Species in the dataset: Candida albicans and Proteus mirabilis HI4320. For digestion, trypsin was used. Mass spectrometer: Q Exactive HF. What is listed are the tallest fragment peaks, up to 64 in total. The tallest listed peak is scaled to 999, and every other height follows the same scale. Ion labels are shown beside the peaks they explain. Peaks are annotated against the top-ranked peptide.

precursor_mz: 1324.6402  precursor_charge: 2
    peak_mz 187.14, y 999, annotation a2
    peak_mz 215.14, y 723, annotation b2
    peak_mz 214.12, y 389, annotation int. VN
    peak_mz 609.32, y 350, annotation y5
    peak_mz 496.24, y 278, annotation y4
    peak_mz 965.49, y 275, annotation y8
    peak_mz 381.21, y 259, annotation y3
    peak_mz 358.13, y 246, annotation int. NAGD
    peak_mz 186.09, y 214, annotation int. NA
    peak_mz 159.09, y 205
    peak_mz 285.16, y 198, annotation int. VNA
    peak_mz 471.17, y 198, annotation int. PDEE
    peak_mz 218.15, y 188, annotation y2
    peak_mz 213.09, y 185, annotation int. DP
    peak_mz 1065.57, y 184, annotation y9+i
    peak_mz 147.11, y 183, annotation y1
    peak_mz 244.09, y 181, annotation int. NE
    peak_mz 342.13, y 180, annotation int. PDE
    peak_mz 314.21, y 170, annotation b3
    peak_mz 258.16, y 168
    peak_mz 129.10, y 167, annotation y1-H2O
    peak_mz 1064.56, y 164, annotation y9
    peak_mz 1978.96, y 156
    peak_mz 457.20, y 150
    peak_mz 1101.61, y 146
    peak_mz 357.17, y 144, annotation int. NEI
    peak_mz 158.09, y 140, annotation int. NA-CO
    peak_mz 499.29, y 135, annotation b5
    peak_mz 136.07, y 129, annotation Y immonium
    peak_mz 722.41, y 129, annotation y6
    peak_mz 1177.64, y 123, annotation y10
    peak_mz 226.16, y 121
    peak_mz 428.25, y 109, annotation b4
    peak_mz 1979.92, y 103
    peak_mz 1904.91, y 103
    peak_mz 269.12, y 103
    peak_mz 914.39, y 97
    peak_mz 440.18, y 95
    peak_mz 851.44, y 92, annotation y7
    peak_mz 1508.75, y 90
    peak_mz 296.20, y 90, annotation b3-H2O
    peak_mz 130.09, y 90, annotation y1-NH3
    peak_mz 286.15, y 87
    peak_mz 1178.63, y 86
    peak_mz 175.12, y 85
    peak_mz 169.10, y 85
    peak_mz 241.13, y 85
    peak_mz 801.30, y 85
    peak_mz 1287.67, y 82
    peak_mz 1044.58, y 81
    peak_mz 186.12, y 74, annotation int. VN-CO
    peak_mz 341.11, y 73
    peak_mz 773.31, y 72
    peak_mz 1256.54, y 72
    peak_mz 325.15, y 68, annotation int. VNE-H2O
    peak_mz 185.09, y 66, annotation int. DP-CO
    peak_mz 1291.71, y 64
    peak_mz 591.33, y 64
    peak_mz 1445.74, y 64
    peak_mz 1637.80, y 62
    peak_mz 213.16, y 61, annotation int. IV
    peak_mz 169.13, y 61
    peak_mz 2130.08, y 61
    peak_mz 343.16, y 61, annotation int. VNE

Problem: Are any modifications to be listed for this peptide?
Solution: Yes, modified as follows: carbamidomethylation on C13.

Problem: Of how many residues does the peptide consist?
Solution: It has 24 residues.

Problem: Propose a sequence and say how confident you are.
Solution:
#1 TIVNAGDPDEEGC[+57.0215]LLVNEILDYAK, probability 99%

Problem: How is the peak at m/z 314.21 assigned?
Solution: m/z 314.21: b3, the first 3 residues (TIV), charge 1+.